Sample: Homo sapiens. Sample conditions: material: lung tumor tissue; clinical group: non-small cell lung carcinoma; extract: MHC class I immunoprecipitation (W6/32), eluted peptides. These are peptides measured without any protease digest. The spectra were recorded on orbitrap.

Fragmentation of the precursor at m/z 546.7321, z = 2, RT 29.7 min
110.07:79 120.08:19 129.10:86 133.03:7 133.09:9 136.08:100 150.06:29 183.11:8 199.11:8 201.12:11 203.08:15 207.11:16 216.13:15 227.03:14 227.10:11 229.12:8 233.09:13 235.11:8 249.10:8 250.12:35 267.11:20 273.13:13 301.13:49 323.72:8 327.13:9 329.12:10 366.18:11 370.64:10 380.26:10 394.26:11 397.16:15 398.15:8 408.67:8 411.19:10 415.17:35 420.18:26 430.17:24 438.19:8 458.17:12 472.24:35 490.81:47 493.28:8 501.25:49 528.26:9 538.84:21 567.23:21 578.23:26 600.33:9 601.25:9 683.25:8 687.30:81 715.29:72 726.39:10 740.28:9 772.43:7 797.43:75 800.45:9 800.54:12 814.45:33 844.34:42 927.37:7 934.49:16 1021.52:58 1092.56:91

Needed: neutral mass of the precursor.
Computed: 1091.450 Da. Method: (m/z − 1.00728) × 2.

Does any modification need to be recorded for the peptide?
The answer is no.

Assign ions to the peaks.
y(1) +M 150.06
b(3) +NYH 415.17
b(4) +Y 578.23
b(5) +H 715.29
b(6) +E 844.34
b(3)-18 397.16
b(3)-17 398.15
a(2) 250.12
a(5) 687.30
int. HEV 366.18
int. YHE 430.17
int. HYH 438.19
int. HYHE 567.23
int. YHYH 601.25
H immonium 110.07
Y immonium 136.08

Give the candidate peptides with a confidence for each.
NYHYHEVM (99%)

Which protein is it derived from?
Aspartate--tRNA ligase, cytoplasmic (DARS1, P14868), residues 296 to 303.

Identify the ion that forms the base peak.
The peak at m/z 136.08 is Y immonium: the immonium ion of tyrosine.

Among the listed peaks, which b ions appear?
b3, b4, b5 and b6.